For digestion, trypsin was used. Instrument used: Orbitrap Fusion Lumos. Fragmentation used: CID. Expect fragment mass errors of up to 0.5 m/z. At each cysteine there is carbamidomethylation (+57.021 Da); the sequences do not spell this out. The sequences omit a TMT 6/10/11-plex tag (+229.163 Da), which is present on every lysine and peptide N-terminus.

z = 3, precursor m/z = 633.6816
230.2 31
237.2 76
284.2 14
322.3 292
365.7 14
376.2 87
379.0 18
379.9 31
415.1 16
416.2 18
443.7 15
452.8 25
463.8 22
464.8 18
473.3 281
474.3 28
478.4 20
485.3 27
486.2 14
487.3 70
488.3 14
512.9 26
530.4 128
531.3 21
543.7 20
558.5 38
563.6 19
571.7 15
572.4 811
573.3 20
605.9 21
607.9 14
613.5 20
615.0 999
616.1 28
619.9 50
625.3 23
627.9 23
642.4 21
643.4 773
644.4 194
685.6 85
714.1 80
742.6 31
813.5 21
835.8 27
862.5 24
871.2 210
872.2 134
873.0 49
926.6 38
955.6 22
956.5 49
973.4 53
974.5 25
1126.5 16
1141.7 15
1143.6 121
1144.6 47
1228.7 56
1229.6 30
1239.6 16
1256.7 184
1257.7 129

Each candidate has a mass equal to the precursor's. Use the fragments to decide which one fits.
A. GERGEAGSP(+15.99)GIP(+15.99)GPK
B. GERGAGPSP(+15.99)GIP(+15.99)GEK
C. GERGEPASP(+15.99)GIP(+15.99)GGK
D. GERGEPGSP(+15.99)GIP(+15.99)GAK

A, namely GERGEAGSP(+15.99)GIP(+15.99)GPK. Ion types: b and y; matched: 25 for A, 6 for B, 14 for C and 8 for D.

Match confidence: high
Labelled peaks:
- 376.2: y1 +K
- 473.3: y2 +P
- 237.2: y2++
- 530.4: y3 +G
- 643.4: y4 +P(+15.99)
- 322.3: y4++
- 813.5: y6 +GI
- 926.6: y7 +P(+15.99)
- 463.8: y7++
- 1141.7: y10 +AGS
- 742.6: y13++ +RGE
- 416.2: b2 +GE
- 379.9: b5++ +RGE
- 973.4: b8 +AGS
- 487.3: b8++
- 1143.6: b10 +P(+15.99)G
- 1256.7: b11 +I
- 685.6: b12++ +P(+15.99)
- 714.1: b13++ +G
- 625.3: y4-H2O
- 955.6: b8-H2O
- 956.5: b8-NH3
- 619.9: b11-H2O++
- 572.4: b10++ or b3
- 474.3: y2 isotope
- 531.3: y3 isotope
- 644.4: y4 isotope
- 974.5: b8 isotope
- 1144.6: b10 isotope
- 1257.7: b11 isotope